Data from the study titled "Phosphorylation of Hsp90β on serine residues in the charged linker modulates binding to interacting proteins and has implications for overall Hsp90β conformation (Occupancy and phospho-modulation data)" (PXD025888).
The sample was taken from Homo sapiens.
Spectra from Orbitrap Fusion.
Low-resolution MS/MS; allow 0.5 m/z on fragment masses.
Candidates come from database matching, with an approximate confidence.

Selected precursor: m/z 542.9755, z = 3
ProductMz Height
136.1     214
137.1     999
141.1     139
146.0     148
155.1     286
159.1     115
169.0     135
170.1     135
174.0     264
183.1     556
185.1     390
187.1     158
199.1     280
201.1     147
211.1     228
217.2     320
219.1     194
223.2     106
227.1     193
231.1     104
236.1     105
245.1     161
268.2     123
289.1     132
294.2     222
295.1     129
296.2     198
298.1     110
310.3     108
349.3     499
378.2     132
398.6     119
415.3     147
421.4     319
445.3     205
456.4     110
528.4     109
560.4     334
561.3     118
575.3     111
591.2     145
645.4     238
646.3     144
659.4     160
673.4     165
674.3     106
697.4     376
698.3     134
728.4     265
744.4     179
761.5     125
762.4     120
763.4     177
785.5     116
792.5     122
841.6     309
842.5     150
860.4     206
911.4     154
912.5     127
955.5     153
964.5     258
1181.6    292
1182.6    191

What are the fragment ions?
155.1 (y1 +K(+8)) | 268.2 (y2 +L) | 415.3 (y3 +F) | 645.4 (y5 +TE) | 792.5 (y6 +F) | 955.5 (y7 +Y) | 1181.6 (y9 +PE) | 591.2 (y9++) | 659.4 (y10++ +K(+8)) | 211.1 (b2 +PI) | 310.3 (b3 +V) | 137.1 (y1-H2O) | 183.1 (a2) | 136.1 (Imm-Y) | 1182.6 (y9 isotope)

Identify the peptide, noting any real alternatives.
1) PIVK(+8)PEYFTEFLK(+8): almost certain, 99%

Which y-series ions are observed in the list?
y1, y2, y3, y5, y6, y7, y9 and y10.